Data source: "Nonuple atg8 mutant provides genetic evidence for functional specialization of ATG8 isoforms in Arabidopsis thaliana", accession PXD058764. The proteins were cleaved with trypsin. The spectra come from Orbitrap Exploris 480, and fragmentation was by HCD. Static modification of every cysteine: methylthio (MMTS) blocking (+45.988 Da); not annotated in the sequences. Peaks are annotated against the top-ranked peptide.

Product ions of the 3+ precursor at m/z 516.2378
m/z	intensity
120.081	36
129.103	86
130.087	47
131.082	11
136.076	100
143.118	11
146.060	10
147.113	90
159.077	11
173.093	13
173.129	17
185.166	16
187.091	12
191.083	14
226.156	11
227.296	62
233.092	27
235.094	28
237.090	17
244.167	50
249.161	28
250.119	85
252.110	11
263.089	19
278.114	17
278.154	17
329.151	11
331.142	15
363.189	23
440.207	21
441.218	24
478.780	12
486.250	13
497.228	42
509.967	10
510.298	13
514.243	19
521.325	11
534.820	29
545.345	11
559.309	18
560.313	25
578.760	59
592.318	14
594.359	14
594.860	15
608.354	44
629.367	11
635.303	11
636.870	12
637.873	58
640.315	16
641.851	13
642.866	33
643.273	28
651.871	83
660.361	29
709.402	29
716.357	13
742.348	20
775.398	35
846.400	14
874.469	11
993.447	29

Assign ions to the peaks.
129.103: y1-H2O; 130.087: y1-NH3; 136.076: immonium Y; 147.113: y1; 250.119: a2; 252.110: GGH internal; 278.114: b2; 278.154: y2; 440.207: y7²⁺; 441.218: y3; 497.228: y9²⁺; 578.760: y10²⁺; 635.303: y11²⁺; 643.273: y5; 742.348: y6; 993.447: y9

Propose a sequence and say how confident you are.
NYIYGGHVSN[+0.9840]YMK, firm

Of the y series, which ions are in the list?
y1, y2, y3, y5, y6, y7, y9, y10 and y11.

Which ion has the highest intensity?
m/z: 136.076 | Ion: immonium Y | Description: the immonium ion of tyrosine